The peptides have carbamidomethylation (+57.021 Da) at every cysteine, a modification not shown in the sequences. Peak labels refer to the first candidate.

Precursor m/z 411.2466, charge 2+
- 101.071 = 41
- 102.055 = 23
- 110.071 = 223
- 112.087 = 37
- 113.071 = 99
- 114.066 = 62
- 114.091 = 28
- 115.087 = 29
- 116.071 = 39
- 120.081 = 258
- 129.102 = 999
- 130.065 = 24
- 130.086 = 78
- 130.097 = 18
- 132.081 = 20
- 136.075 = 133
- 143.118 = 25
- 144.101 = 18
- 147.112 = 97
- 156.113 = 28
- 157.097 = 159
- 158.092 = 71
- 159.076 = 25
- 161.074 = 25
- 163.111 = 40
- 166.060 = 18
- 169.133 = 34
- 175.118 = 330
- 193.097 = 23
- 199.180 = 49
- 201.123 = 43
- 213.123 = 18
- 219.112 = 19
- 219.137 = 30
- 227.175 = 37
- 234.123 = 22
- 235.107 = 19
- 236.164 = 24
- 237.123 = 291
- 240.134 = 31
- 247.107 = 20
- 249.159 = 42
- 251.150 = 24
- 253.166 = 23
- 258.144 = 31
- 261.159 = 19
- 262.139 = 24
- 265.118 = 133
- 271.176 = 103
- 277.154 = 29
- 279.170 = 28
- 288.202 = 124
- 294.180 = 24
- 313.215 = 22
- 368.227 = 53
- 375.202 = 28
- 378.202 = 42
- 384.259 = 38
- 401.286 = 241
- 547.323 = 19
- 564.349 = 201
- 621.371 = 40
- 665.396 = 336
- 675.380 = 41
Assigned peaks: [(175.118, "y1 +R"), (288.202, "y2 +L"), (401.286, "y3 +L"), (564.349, "y4 +Y"), (665.396, "y5 +T"), (157.097, "b2 +GV"), (258.144, "b3 +T"), (158.092, "y1-17"), (271.176, "y2-17"), (384.259, "y3-17"), (547.323, "y4-17"), (240.134, "b3-18"), (129.102, "a2"), (199.180, "internal-LL-28"), (201.123, "internal-VT"), (227.175, "internal-LL"), (237.123, "internal-TY-28"), (247.107, "internal-TY-18"), (249.159, "internal-YL-28"), (265.118, "internal-TY"), (277.154, "internal-YL"), (378.202, "internal-TYL"), (112.087, "immonium R-17"), (136.075, "immonium Y")]
Candidate sequences: {"GVTYLLR": "high, 99%"}
Chemical formula: C38H64N10O10; Cleavages seen: 5 of 6; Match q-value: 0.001; From protein: Alpha-1B-glycoprotein (A1bg, Q9EPH1); Protein positions: 159-165; Protein's organism: Rattus norvegicus; Measured neutral mass: 820.479 Da; Order not shown by the fragments: G1-V2

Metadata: Source species: Rattus norvegicus. Sample details: method: nanoLC-MS/MS, data-dependent acquisition, label-free. Digestion of the proteins employed trypsin.